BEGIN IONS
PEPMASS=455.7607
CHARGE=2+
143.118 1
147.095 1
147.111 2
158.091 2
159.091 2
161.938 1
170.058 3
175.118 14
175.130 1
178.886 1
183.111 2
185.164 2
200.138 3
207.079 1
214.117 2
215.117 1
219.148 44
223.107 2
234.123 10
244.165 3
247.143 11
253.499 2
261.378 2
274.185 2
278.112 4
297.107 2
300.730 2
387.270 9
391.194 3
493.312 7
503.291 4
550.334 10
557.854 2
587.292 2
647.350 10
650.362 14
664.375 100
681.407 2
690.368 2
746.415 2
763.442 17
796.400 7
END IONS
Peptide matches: {"FVNYLVR": "99%"}
Formula: C44H67N11O10 | Theoretical neutral mass: 909.5072 Da | Precursor error: -0.4 ppm | Bonds covered: 6 of 6 | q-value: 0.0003 | Source protein: ATP-dependent RNA helicase A (DHX9, Q08211) | Taxon: Homo sapiens
Peak labels:
* 158.091 = y1-NH3
* 175.118 = y1
* 214.117 = internal VN
* 219.148 = a2
* 247.143 = b2
* 274.185 = y2
* 278.112 = internal NY
* 387.270 = y3
* 391.194 = internal NYL
* 550.334 = y4
* 647.350 = y5-NH3
* 664.375 = y5
* 746.415 = y6-NH3
* 763.442 = y6

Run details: Sample species: Homo sapiens. Experimental condition: strain: HCT116; material: cells; treatment: doxorubicin and biotin; dose: doxorubicin 1 µM; biotin 50 µM; time: 24 h; medium: McCoy's 5A with dialyzed FBS; extract: streptavidin enrichment of biotinylated proteins. Protein cleavage by trypsin. Acquisition instrument: Q Exactive. The software merged each recognised isotope cluster into one peak at charge 1.